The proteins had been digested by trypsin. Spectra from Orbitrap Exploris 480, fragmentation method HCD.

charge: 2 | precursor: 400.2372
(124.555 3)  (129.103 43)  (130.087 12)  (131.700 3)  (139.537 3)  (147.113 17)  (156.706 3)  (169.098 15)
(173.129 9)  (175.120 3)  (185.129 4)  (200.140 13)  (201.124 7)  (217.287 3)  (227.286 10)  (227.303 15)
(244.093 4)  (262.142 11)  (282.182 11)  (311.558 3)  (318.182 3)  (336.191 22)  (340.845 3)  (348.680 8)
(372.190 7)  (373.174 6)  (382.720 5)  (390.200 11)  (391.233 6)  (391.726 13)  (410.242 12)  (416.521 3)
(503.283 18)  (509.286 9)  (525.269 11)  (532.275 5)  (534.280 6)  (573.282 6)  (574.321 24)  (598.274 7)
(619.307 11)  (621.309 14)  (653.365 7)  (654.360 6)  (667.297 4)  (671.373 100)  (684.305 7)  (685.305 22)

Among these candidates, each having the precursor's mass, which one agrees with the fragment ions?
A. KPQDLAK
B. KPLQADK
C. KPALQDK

Selected: C, KPALQDK. b and y ions with a match: 5 for A, 6 for B and 8 for C.

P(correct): 99%
Assigned peaks: y1-H2O at 129.10; y1-NH3 at 130.09; y1 at 147.11; PA internal at 169.10; AL internal at 185.13; QD internal at 244.09; y2 at 262.14; PAL internal at 282.18; b6-H2O 2+ at 318.18; y6 2+ at 336.19; y3-H2O at 372.19; y3-NH3 at 373.17; y3 at 390.20; precursor-H2O 2+ at 391.23; precursor-NH3 2+ at 391.73; PALQ internal at 410.24; y4 at 503.28; PALQD internal at 525.27; y5 at 574.32; b6 at 653.37; y6 at 671.37